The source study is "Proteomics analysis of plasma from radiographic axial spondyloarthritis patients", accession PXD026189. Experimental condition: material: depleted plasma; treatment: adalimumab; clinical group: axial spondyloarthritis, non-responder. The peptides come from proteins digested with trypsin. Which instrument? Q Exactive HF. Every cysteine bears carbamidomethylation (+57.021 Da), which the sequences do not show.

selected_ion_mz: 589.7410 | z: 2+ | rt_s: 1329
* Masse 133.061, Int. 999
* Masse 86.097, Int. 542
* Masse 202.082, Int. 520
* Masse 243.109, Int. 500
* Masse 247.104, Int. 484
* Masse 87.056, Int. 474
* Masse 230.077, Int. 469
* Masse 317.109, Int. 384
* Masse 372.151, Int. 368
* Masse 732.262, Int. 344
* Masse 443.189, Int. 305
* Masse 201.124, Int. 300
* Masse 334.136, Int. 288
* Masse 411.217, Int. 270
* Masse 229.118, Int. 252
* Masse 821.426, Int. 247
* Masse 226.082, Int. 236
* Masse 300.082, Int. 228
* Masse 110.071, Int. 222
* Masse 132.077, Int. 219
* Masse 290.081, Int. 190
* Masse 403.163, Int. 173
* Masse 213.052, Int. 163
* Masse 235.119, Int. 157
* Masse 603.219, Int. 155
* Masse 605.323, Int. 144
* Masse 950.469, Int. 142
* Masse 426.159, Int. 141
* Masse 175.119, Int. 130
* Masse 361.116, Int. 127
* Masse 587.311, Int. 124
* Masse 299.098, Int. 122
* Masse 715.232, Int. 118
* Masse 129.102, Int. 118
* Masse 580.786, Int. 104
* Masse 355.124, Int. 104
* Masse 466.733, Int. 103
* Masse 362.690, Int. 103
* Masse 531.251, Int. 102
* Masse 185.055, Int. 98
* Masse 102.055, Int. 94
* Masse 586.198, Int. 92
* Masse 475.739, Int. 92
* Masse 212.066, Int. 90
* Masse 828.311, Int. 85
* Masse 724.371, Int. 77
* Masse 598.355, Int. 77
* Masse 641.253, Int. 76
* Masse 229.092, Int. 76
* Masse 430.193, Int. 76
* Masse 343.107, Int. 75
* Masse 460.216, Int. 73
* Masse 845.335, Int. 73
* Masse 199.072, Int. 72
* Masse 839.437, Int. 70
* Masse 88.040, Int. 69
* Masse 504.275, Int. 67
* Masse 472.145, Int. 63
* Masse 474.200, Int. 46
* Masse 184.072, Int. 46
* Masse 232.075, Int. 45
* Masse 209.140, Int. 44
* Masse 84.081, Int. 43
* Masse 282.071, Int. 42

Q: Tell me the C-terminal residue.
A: N, asparagine.

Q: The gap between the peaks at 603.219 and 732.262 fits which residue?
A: The residue matching the gap of 129.043 is glutamate (E), residue mass 129.043.

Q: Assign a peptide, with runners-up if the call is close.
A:
#1 NQEACELSNN (confident)

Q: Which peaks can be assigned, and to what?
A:
133.061,y1
247.104,y2
334.136,y3
243.109,b2
372.151,b3
443.189,b4
603.219,b5
732.262,b6
229.092,y2-H2O
230.077,y2-NH3
317.109,y3-NH3
430.193,y4-NH3
226.082,b2-NH3
355.124,b3-NH3
426.159,b4-NH3
586.198,b5-NH3
715.232,b6-NH3
87.056,a1
184.072,SN-H2O internal
201.124,LS internal
202.082,SN internal
232.075,AC internal
290.081,CE internal
343.107,EAC-H2O internal
361.116,EAC internal
403.163,CEL internal
474.200,ACEL internal
86.097,imm L/I
102.055,imm E

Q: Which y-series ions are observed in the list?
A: y1, y2 and y3.